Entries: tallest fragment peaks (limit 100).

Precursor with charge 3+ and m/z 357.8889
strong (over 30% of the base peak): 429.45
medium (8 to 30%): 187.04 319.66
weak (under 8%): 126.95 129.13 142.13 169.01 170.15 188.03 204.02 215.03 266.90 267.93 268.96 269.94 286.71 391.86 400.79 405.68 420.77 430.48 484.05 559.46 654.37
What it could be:
1. DVGIKNLKKG: highly likely
Mass error: +0.1 ppm | Explained intensity: 80% | Protein: Probable glutamate--tRNA ligase, cytoplasmic (gus1, O13775) | Taxon: Schizosaccharomyces pombe | Precursor neutral mass: 1070.645 Da
Annotated peaks: 400.79 [y7²⁺], 429.45 [y8²⁺], 319.66 [y9³⁺], 215.03 [b2], 391.86 [y7-H2O²⁺], 187.04 [a2 or y2-NH3]

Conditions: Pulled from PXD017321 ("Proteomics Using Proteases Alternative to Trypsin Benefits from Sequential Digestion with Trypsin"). The sample analysed here came from Schizosaccharomyces pombe OY26. Sample details: strain: oy26; material: whole cell lysate; extract: in-gel digest with AspN. Cleavage enzyme: Asp-N. Fragmentation: CID; instrument: LTQ Orbitrap Elite. Low-resolution MS/MS; allow 0.5 m/z on fragment masses.